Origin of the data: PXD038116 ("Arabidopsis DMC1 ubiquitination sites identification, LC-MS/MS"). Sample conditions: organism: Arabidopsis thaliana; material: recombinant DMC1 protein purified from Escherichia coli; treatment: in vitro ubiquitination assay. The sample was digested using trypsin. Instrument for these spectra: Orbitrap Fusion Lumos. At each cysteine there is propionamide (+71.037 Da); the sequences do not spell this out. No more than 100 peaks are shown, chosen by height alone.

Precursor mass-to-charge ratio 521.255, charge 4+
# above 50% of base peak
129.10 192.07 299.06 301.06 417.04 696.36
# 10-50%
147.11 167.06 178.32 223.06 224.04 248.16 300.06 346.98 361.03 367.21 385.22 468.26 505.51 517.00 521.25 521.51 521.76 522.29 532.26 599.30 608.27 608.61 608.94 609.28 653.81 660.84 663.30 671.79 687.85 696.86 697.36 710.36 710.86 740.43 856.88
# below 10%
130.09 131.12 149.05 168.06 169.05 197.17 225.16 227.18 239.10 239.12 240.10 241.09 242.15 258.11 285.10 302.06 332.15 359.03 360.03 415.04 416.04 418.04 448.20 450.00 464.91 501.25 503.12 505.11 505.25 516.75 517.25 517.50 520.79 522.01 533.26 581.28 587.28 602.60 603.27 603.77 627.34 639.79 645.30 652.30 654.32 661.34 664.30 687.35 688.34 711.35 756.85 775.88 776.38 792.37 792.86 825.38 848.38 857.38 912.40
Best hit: KLQEAGIHTCN[Ammonia-loss]GLMM[Oxidation]HTK
Estimated confidence: moderate
Precursor neutral mass: 2080.991 Da
Fragment ions: y1 (147.11), y2 (248.16), y3 (385.22), y4 (532.26), y5 (663.30), y5(2+) (332.15), y10(2+) (603.27), y11(2+) (671.79), y11(3+) (448.20), y13(2+) (756.85), y14(2+) (792.37), y15(2+) (856.88), b6 (627.34), b7 (740.43), b12(2+) (653.81), b13(2+) (710.36), b14(2+) (775.88), y1-H2O (129.10), y1-NH3 (130.09), y3-H2O (367.21), y4-CH4SO (468.26), y5-CH4SO (599.30), y8-H2O (912.40), y11-CH4SO(2+) (639.79), y15-NH3(2+) (848.38), b2-NH3 (225.16), b12-NH3(2+) (645.30), precursor-CH4SO(4+) (505.25), precursor-H2O(4+) (516.75), precursor-NH3(4+) (517.00), precursor(4+) (521.25), internal-EAG-H2O (240.10), internal-AGI (242.15), internal-EAG (258.11), precursor-CH4SO(4+) 13C (505.51), precursor-NH3(4+) 13C (517.25), precursor-NH3(4+) 13C2 (517.50), precursor(4+) 13C (521.51), precursor(4+) 13C2 (521.76), precursor(4+) 13C3 (522.01), y4 13C (533.26), y10(2+) 13C (603.77), b12(2+) 13C (654.32), y5 13C (664.30), b13(2+) 13C (710.86), b13(2+) 13C2 (711.35), b14(2+) 13C (776.38), y14(2+) 13C (792.86), y15(2+) 13C (857.38)